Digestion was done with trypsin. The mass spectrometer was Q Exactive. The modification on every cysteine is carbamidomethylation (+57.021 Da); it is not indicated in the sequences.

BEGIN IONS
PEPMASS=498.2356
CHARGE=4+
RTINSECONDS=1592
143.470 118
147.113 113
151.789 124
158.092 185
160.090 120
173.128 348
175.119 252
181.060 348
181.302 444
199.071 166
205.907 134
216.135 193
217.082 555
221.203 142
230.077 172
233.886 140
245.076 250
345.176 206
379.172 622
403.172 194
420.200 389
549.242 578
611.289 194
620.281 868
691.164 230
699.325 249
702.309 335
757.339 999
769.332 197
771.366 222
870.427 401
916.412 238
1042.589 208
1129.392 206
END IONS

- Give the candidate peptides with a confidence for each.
  DESKKTANDMIHAENMR
Confidence: almost certain, 99%

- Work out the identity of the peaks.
  158.09 is y1-17 | 175.12 is y1 | 216.14 is internal SK | 217.08 is a2 | 230.08 is internal ND | 245.08 is b2 | 345.18 is b6^2 | 379.17 is y6^2 | 403.17 is y3-17 | 420.20 is y3 | 549.24 is y4 | 620.28 is y5 | 757.34 is y6 | 870.43 is y7

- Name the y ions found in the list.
  y1, y3, y4, y5, y6 and y7.